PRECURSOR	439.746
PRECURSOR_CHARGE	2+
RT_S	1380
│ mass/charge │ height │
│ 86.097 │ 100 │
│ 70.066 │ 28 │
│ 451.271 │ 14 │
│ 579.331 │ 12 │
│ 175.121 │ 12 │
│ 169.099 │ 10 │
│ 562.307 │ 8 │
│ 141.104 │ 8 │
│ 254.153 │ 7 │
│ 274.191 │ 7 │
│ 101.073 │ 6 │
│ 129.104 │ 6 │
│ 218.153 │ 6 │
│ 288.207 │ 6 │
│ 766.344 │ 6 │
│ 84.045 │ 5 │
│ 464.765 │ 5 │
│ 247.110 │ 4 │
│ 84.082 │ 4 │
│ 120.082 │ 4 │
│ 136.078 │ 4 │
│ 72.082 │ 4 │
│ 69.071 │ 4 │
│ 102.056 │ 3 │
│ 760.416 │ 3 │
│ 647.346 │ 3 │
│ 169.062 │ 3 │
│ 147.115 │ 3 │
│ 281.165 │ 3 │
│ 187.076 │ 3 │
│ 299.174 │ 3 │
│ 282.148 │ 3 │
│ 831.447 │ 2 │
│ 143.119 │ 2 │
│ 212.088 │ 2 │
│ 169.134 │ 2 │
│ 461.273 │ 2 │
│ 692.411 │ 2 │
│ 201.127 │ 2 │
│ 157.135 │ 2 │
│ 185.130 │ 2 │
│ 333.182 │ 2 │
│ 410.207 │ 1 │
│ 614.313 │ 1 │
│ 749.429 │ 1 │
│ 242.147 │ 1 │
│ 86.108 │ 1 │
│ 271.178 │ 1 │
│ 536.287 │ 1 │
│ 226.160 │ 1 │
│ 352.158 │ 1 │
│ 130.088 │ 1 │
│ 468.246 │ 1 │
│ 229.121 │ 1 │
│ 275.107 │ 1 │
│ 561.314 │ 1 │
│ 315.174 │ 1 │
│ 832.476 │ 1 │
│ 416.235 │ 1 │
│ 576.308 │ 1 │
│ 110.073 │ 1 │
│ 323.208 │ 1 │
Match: EGIQYLR
Estimated confidence: 99%
Backbone bonds with an ion: 6 of 6
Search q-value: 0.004
Measured neutral mass: 877.477 Da
Peptide ends: one end was not made by the enzyme
Fragment annotation:
  86.097 L/I immonium
  451.271 y3
  579.331 y4
  175.121 y1
  562.307 y4-NH3
  101.073 Q immonium
  288.207 y2
  84.045 E-H2O immonium
  136.078 Y immonium
  102.056 a1
  169.062 b2-H2O
  187.076 b2
  299.174 int(GIQ)
  282.148 b3-H2O
  692.411 y5
  410.207 b4-H2O
  749.429 y6
  271.178 y2-NH3

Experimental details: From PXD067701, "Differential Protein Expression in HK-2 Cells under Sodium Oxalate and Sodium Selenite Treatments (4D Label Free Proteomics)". The sample originates from Homo sapiens. Sample conditions: strain: HK-2; material: cells; treatment: sodium oxalate. Protein digestion was performed with trypsin. Data were collected with HCD fragmentation on Q Exactive.